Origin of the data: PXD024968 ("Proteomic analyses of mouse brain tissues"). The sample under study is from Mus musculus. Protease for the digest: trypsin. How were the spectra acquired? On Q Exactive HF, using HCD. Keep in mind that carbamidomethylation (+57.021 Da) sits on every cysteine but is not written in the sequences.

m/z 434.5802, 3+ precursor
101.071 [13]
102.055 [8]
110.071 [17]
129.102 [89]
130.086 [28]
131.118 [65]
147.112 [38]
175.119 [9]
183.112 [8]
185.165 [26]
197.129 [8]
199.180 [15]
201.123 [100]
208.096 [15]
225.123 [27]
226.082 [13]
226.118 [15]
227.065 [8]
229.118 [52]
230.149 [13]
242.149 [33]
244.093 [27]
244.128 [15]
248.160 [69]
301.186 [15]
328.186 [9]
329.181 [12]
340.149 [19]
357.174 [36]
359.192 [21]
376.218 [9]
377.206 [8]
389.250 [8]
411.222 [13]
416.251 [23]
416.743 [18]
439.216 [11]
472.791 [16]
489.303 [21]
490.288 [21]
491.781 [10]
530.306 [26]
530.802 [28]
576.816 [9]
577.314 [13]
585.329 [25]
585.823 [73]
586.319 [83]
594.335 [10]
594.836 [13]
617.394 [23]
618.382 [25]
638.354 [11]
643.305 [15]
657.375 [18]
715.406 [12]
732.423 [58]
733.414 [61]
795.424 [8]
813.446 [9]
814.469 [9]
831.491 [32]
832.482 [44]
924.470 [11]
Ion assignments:
147.112,y1
248.160,y2
377.206,y3
490.288,y4
618.382,y5
733.414,y6
832.482,y7
416.743,y7(2+)
530.802,y9(2+)
594.836,y10(2+)
242.149,b2
357.174,b3
129.102,y1-H2O
130.086,y1-NH3
230.149,y2-H2O
359.192,y3-H2O
301.186,y5-NH3(2+)
715.406,y6-H2O
814.469,y7-H2O
585.823,y10-H2O(2+)
586.319,y10-NH3(2+)
225.123,b2-NH3
340.149,b3-NH3
795.424,b7-NH3
329.181,a3
201.123,DL-CO internal
229.118,DL internal
244.093,QD internal
244.128,DK internal
328.186,DLV internal
101.071,immonium Q
First choice: LQDLVDKLQ[Deamidated]TK
Reliability: very likely
Cleavages seen: 10 of 10; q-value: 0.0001; Source protein: Myosin-4 (Myh4, Q5SX39); Observed mass: 1300.719 Da